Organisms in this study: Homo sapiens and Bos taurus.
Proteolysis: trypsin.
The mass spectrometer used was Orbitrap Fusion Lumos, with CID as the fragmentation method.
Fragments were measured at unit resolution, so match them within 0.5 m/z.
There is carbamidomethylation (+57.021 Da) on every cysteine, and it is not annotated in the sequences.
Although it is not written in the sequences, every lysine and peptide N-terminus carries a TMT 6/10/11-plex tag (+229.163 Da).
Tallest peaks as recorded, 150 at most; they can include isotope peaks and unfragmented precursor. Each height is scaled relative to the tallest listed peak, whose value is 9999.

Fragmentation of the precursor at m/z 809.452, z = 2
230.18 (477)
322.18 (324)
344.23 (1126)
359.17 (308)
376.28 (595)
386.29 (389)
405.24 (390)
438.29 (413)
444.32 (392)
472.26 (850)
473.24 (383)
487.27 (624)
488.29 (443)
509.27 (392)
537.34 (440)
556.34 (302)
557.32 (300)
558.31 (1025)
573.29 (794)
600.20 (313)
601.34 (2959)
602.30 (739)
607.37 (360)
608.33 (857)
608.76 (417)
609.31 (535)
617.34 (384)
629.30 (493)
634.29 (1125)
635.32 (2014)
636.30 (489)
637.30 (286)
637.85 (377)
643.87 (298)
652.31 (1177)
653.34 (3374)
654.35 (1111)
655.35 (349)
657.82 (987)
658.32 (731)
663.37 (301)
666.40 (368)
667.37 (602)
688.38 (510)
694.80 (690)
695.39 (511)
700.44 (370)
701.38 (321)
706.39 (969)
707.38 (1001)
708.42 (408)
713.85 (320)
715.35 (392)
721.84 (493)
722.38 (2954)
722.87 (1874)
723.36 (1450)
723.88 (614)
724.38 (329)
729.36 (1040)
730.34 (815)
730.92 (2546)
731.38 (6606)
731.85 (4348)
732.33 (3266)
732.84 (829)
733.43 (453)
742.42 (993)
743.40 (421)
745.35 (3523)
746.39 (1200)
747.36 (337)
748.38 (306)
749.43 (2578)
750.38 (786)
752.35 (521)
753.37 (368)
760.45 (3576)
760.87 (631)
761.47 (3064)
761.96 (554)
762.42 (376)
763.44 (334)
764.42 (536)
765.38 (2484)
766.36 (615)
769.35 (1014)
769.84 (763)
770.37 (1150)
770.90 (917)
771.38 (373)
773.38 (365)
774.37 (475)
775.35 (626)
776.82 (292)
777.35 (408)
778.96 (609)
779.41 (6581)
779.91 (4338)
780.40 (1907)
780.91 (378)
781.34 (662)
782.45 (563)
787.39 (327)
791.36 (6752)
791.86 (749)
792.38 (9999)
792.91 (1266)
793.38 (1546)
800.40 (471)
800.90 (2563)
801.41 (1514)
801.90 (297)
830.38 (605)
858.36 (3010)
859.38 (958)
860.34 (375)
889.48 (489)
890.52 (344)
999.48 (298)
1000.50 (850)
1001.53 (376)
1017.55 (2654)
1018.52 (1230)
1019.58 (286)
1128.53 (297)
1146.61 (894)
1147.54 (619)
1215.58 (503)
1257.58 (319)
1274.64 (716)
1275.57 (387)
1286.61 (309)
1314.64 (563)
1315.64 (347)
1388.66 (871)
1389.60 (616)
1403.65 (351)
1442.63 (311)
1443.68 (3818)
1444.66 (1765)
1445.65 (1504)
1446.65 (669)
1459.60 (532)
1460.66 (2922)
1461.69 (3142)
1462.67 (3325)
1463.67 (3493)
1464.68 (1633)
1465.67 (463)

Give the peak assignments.
760.45 y4, 889.48 y5 +E, 1017.55 y6 +Q, 1146.61 y7 +E, 1274.64 y8 +Q, 344.23 b1 +N, 472.26 b2 +Q, 601.34 b3 +E, 729.36 b4 +Q, 858.36 b5 +E, 1215.58 b6 +K, 608.33 b6(2+), 1314.64 b7 +V, 657.82 b7(2+), 1443.68 b8 +E, 722.38 b8(2+), 742.42 y4-H2O, 1000.50 y6-NH3, 1257.58 y8-NH3, 444.32 a2, 573.29 a3, 602.30 b3 isotope, 859.38 b5 isotope, 890.52 y5 isotope, 1001.53 y6-NH3 isotope, 1018.52 y6 isotope, 1147.54 y7 isotope, 1275.57 y8 isotope, 1315.64 b7 isotope, 1444.66 b8 isotope

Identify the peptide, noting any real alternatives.
1. NQEQEKVER, probability 0.99

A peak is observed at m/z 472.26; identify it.
Assignment for m/z 472.26: b2, i.e. the first 2 residues (NQ), charge 1+.

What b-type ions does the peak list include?
b1, b2, b3, b4, b5, b6, b7 and b8.

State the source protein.
Eukaryotic translation initiation factor 3 subunit C-like protein (EIF3CL, B5ME19, Homo sapiens), residues 660 to 668; it is shared, with other genes numbering 3.